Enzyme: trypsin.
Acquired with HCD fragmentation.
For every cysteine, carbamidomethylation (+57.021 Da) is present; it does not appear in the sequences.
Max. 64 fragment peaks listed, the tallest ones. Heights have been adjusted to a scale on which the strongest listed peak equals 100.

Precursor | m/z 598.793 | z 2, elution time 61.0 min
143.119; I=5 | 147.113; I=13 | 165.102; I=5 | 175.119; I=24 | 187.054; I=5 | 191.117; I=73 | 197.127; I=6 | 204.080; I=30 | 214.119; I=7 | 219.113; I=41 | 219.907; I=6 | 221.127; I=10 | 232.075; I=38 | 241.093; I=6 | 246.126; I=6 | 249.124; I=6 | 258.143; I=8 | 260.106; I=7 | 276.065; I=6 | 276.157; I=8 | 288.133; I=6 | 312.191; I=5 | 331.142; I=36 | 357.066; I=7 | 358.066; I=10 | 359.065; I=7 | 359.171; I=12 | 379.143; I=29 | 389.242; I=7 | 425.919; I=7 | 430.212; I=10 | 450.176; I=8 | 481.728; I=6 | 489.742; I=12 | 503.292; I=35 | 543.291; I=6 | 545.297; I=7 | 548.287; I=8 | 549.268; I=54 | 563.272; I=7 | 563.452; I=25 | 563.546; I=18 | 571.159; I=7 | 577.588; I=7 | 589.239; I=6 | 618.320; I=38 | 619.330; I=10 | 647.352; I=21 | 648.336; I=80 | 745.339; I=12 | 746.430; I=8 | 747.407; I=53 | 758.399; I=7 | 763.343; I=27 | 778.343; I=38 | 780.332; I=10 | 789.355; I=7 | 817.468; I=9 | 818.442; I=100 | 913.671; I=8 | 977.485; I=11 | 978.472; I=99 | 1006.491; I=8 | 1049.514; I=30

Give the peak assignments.
818.442 y(7), 978.472 y(8), 648.336 y(5), 191.117 a(2), 549.268 y(4), 747.407 y(6), 219.113 b(2), 232.075 int. AC, 331.142 int. CAV, 1049.514 y(9), 204.080 int. AC-CO, 379.143 b(3), 147.113 y(1), 489.742 y(8)^2+, 359.171 int. VVC, 430.212 int. CAVV, 258.143 y(2)-H2O, 276.157 y(2), 450.176 b(4), 389.242 y(3), 260.106 int. VC

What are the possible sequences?
FACAVVCIQ[Deamidated]K - very strong

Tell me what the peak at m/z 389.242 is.
The peak at m/z 389.242 comes from y(3), that is, the last 3 residues (IQK), charge 1+.

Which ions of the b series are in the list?
b2, b3 and b4.